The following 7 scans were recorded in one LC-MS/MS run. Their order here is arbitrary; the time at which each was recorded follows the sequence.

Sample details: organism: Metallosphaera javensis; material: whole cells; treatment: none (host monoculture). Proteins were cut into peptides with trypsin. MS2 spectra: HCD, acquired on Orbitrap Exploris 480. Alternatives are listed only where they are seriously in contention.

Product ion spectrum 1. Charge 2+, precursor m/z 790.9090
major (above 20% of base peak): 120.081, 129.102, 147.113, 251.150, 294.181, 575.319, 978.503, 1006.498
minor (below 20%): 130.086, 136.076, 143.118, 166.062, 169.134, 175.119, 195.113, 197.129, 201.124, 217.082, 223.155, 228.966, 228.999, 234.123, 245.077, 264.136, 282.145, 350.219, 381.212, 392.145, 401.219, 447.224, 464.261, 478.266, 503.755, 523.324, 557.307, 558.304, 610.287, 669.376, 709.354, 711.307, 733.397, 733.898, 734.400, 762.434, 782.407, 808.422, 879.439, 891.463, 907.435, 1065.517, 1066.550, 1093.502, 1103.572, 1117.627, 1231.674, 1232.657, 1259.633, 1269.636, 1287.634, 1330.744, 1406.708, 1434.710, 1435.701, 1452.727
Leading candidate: DEFYRPVVPPSFK (confidence 99%)
Peak labels:
1006.498 b(8)+
575.319 y(5)+
978.503 a(8)+
120.081 immonium F
129.102 y(1)-H2O+
147.113 y(1)+
294.181 y(2)+
130.086 y(1)-NH3+
907.435 b(7)+
136.076 immonium Y
478.266 y(4)+
1287.634 b(11)+
1406.708 a(12)+
245.077 b(2)+
557.307 y(5)-H2O+
711.307 b(5)+
282.145 internal-PPS
879.439 a(7)+
264.136 internal-PPS-H2O
1435.701 b(12)+ isotope
1434.710 b(12)+
217.082 a(2)+
1269.636 b(11)-H2O+
392.145 b(3)+
782.407 parent-NH3++
381.212 y(3)+
734.400 y(12)++ 2nd isotope
733.898 y(12)++ isotope
169.134 internal-PV-CO
197.129 internal-PV
195.113 internal-PP
503.755 b(8)++
709.354 b(12)-NH3++
733.397 y(12)++
Recorded at 51.2 min

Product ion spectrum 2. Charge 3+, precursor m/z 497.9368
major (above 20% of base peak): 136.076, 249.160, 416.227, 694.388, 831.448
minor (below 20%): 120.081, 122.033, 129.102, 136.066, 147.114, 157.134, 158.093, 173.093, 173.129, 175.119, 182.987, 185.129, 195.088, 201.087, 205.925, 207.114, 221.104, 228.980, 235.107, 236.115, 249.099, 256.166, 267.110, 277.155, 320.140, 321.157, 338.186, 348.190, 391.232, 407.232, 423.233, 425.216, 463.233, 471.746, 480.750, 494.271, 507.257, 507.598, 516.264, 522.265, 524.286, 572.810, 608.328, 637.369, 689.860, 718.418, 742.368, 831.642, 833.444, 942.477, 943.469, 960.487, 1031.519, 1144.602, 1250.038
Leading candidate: LYALAEHGLVSYR (confidence 99%)
Peak labels:
136.076 immonium Y
694.388 y(6)+
249.160 a(2)+
831.448 y(7)+
416.227 y(7)++
608.328 y(11)++
157.134 internal-AL-CO
1031.519 y(9)+
185.129 internal-AL
960.487 y(8)+
516.264 y(9)++
572.810 y(10)++
277.155 b(2)+
235.107 internal-YA
524.286 y(4)+
348.190 b(3)+
175.119 y(1)+
637.369 y(5)+
256.166 internal-ALA
425.216 y(3)+
207.114 internal-YA-CO
480.750 y(8)++
471.746 y(8)-H2O++
689.860 y(12)++
267.110 internal-EH
201.087 internal-AE
195.088 internal-HG
1144.602 y(10)+
507.257 y(4)-NH3+
942.477 y(8)-H2O+
158.093 y(1)-NH3+
338.186 y(2)+
943.469 y(8)-NH3+
321.157 y(2)-NH3+
173.093 internal-AE-CO
249.099 internal-EH-H2O
Recorded at 42.0 min

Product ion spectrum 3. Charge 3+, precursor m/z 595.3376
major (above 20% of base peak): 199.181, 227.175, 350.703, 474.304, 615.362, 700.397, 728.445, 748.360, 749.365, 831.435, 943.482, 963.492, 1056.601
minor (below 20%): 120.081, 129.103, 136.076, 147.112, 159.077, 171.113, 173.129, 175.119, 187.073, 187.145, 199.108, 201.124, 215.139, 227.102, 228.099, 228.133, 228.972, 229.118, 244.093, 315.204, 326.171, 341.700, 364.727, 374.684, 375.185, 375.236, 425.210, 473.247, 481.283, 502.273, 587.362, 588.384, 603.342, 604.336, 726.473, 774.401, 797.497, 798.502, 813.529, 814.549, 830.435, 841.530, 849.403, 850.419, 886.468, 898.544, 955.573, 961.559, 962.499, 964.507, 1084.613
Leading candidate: RPFTILLGGEPEVTVR (confidence 99%)
Peak labels:
700.397 y(6)+
728.445 b(6)+
350.703 y(6)++
943.482 y(9)+
615.362 b(5)+
199.181 internal-IL-CO
474.304 y(4)+
227.175 internal-IL
955.573 b(9)+
841.530 b(7)+
227.102 internal-EP
1084.613 b(10)+
603.342 y(5)+
175.119 y(1)+
201.124 internal-VT
587.362 a(5)+
886.468 y(8)+
187.073 internal-GE
199.108 internal-EP-CO
813.529 a(7)+
375.236 y(3)+
215.139 internal-TI
898.544 b(8)+
173.129 internal-VT-CO
120.081 immonium F
502.273 b(4)+
364.727 b(6)++
187.145 internal-TI-CO
159.077 internal-GE-CO
326.171 internal-PEV
229.118 internal-EV
244.093 internal-GGE
228.133 internal-LGG
341.700 y(6)-H2O++
171.113 internal-LG
Recorded at 56.0 min

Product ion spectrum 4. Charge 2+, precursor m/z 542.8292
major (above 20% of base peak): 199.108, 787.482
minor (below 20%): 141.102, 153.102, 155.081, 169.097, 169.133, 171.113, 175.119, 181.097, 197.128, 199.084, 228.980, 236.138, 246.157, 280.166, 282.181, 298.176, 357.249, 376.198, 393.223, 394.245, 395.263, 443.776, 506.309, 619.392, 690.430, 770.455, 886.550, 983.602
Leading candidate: TPVPAILFAR (confidence 99%)
Peak labels:
787.482 y(7)+
199.108 b(2)+
394.245 y(7)++
171.113 a(2)+
298.176 b(3)+
886.550 y(8)+
690.430 y(6)+
619.392 y(5)+
169.133 internal-PV-CO
169.097 internal-PA
506.309 y(4)+
282.181 internal-PAI
175.119 y(1)+
197.128 internal-PV
393.223 y(3)+
280.166 b(3)-H2O+
141.102 internal-PA-CO
770.455 y(7)-NH3+
395.263 internal-PAIL
983.602 y(9)+
181.097 b(2)-H2O+
443.776 y(8)++
246.157 y(2)+
376.198 y(3)-NH3+
Recorded at 57.7 min

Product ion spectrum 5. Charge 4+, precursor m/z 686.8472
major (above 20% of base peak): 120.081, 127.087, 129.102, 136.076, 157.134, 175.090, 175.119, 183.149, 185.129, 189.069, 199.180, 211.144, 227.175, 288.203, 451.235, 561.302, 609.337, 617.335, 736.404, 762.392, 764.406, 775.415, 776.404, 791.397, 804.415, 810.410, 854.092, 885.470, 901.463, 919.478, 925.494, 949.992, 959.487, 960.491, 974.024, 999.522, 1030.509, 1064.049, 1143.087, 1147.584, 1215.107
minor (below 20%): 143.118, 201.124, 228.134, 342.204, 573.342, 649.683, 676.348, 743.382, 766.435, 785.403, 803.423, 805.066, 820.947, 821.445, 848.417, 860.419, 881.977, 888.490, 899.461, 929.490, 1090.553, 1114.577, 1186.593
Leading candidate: IAMGSGTEVEEVRELIEHFNTVQR (confidence 99%)
Peak labels:
157.134 a(2)+
185.129 b(2)+
199.180 internal-LI-CO
810.410 y(21)+++
999.522 y(16)++
949.992 y(15)++
1215.107 y(21)++
120.081 immonium F
764.406 y(6)+
1064.049 y(17)++
175.119 y(1)+
1143.087 y(19)++
227.175 internal-LI
901.463 y(7)+
617.335 y(5)+
762.392 y(19)+++
791.397 y(20)+++
451.235 y(7)++
854.092 y(22)+++
885.470 y(14)++
1030.509 y(8)+
189.069 internal-MG
1114.577 y(18)++
1186.593 y(20)++
821.445 y(13)++ isotope
743.382 y(18)+++
820.947 y(13)++
228.134 internal-VQ
201.124 internal-TV
Recorded at 71.6 min

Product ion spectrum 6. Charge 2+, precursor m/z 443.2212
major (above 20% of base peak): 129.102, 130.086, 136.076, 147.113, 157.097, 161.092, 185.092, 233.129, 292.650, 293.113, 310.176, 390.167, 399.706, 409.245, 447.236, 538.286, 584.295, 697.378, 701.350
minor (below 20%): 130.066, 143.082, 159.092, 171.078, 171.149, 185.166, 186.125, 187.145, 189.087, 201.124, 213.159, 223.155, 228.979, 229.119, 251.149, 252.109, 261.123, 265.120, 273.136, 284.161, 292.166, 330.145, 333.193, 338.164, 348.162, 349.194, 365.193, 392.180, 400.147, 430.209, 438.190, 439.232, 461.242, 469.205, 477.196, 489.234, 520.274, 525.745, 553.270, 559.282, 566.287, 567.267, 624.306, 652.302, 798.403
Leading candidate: SPYEVYK (confidence 99%)
Peak labels:
399.706 y(6)++
701.350 y(5)+
157.097 a(2)+
147.113 y(1)+
310.176 y(2)+
136.076 immonium Y
129.102 y(1)-H2O+
538.286 y(4)+
130.086 y(1)-NH3+
293.113 internal-YE
233.129 internal-PY-CO
185.092 b(2)+
409.245 y(3)+
390.167 internal-PYE
392.180 internal-YEV
798.403 y(6)+
489.234 internal-PYEV
261.123 internal-PY
520.274 y(4)-H2O+
477.196 b(4)+
292.166 y(2)-H2O+
229.119 internal-EV
330.145 b(3)-H2O+
265.120 internal-YE-CO
652.302 internal-PYEVY
201.124 internal-EV-CO
Recorded at 25.4 min

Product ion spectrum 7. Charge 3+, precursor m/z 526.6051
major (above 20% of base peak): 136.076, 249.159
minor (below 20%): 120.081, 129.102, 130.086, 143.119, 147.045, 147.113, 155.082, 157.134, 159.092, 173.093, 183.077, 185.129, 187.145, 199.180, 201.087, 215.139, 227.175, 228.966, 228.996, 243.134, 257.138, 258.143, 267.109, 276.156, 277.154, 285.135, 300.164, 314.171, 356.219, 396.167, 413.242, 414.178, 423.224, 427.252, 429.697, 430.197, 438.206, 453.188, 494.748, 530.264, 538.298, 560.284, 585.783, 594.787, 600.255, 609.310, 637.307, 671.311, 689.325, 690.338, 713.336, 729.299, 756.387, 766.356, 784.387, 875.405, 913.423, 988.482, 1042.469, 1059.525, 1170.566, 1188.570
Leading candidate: YLIEALWEHFEK (confidence 99%)
Peak labels:
136.076 immonium Y
249.159 a(2)+
243.134 internal-IE
875.405 y(6)+
215.139 internal-IE-CO
314.171 internal-IEA
277.154 b(2)+
1059.525 y(8)+
560.284 y(4)+
199.180 internal-LI-CO
689.325 y(5)+
159.092 immonium W
1188.570 y(9)+
988.482 y(7)+
147.113 y(1)+
423.224 y(3)+
227.175 internal-LI
201.087 internal-EA
129.102 y(1)-H2O+
157.134 internal-AL-CO
130.086 y(1)-NH3+
173.093 internal-EA-CO
120.081 immonium F
585.783 y(9)-H2O++
530.264 y(8)++
414.178 internal-EHF
285.135 internal-HF
453.188 internal-WEH
438.206 y(6)++
356.219 internal-LIE
1170.566 y(9)-H2O+
185.129 internal-AL
600.255 internal-WEHF
671.311 y(5)-H2O+
494.748 y(7)++
396.167 internal-EHF-H2O
276.156 y(2)+
427.252 internal-LIEA
183.077 internal-EA-H2O
594.787 y(9)++
267.109 internal-EH
258.143 y(2)-H2O+
257.138 internal-HF-CO
429.697 y(6)-NH3++
430.197 y(6)-NH3++ isotope
Recorded at 68.9 min